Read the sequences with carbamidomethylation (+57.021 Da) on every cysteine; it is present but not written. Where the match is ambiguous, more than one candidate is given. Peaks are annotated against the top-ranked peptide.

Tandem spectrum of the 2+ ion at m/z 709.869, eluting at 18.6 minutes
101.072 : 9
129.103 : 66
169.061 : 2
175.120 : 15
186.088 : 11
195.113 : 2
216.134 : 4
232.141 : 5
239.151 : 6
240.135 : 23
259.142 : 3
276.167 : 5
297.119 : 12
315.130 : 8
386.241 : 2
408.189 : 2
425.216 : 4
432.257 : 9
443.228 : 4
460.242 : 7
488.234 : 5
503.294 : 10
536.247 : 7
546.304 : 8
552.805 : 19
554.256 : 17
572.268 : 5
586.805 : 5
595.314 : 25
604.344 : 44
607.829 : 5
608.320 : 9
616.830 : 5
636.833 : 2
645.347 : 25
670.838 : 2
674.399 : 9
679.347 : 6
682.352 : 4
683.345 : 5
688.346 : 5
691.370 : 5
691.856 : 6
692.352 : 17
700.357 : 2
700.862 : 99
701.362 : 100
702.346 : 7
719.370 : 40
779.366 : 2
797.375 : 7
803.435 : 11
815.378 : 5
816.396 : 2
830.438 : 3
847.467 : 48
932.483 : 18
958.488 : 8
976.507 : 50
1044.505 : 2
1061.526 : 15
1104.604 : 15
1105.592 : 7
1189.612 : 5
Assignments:
  175.120 y1
  276.167 y2
  432.257 y4
  503.294 y5
  604.344 y6
  719.370 y7
  847.467 y8
  976.507 y9
  1104.604 y10
  552.805 y10++
  616.830 y11++
  645.347 y12++
  315.130 b3
  443.228 b4
  572.268 b5
  700.357 b6
  1044.505 b10
  259.142 y2-NH3
  702.346 y7-NH3
  830.438 y8-NH3
  958.488 y9-H2O
  607.829 y11-H2O++
  608.320 y11-NH3++
  636.833 y12-NH3++
  169.061 b2-H2O
  297.119 b3-H2O
  425.216 b4-H2O
  554.256 b5-H2O
  682.352 b6-H2O
  683.345 b6-NH3
  797.375 b7-H2O
  700.862 p-H2O++
  186.088 internal-GQ
  386.241 internal-KEK
  101.072 imm. Q
  701.362 p-H2O++ isotope
Proposed peptide: EGQKEKDTAGVTR
Probability: 0.99
Theoretical neutral mass: 1417.7161 Da | Bond coverage: 12 of 12 | Protein match: Protein phosphatase 1 regulatory subunit 12A (PPP1R12A, O14974) | Residues: 457-469 | Species: Homo sapiens | Measured neutral mass: 1417.723 Da | Order taken from the database: none

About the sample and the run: The sample was taken from Homo sapiens. Experimental condition: material: cell line; strain: IOSE397. Proteolysis: trypsin. The peptide ions were fragmented by HCD.